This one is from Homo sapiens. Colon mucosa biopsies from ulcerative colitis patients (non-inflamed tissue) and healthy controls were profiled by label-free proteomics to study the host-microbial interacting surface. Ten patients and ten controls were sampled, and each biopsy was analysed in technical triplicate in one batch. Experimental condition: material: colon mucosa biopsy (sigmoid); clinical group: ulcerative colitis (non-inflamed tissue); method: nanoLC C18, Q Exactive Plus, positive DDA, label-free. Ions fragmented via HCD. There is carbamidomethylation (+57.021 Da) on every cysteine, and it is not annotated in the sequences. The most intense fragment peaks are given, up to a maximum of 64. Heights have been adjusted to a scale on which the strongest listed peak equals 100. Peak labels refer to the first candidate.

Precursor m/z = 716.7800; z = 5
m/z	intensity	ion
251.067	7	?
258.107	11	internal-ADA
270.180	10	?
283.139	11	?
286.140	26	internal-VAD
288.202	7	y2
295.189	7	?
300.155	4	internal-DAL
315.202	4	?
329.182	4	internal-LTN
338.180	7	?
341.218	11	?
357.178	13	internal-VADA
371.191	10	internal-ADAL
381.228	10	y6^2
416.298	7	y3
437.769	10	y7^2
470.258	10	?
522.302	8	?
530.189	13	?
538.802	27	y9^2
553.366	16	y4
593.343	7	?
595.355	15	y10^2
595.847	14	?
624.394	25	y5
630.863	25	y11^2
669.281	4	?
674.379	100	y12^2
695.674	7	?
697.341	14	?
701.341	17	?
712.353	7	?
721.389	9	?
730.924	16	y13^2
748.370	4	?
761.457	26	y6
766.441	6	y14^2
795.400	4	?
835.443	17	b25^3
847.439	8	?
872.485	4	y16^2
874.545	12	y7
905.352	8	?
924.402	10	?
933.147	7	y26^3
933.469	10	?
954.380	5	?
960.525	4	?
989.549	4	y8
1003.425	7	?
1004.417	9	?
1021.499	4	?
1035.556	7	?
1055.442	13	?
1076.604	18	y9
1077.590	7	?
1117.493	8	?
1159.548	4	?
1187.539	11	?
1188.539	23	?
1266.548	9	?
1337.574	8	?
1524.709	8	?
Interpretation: GKKVADALTNAVAHVDDMPN[Deamidated]ALSALSDLHAHKLR (0.80); GKKVADALTN[Deamidated]AVAHVDDMPNALSALSDLHAHKLR (0.05)
Protein's organism: Homo sapiens